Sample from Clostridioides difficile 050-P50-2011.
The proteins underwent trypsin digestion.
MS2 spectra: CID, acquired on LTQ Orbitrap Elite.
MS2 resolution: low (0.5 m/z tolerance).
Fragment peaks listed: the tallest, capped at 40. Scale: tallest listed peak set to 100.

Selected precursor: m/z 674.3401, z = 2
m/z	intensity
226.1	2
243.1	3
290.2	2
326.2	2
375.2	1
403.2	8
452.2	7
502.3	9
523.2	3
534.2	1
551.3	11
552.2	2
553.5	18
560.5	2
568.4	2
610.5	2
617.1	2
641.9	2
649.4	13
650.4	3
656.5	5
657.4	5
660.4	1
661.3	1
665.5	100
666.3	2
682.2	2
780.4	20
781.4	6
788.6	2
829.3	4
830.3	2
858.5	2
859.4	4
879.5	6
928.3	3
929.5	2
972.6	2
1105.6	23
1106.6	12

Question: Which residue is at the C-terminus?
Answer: It is arginine (R).

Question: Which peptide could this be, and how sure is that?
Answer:
- QNPEVMFVIDR - near certain

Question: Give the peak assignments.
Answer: 290.2 y2 +DR | 403.2 y3 +I | 502.3 y4 +V | 649.4 y5 +F | 780.4 y6 +M | 879.5 y7 +V | 1105.6 y9 +PE | 553.5 y9^2+ | 243.1 b2 +QN | 226.1 b2-17 | 452.2 b4-17 | 551.3 b5-17 | 682.2 b6-17 | 829.3 b7-17 | 928.3 b8-17 | 665.5 precursor-18^2+ | 552.2 b5-17 iso1 | 650.4 y5 iso1 | 781.4 y6 iso1 | 830.3 b7-17 iso1 | 929.5 b8-17 iso1 | 1106.6 y9 iso1

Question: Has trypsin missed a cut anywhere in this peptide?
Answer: No missed sites.

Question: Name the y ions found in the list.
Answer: y2, y3, y4, y5, y6, y7 and y9.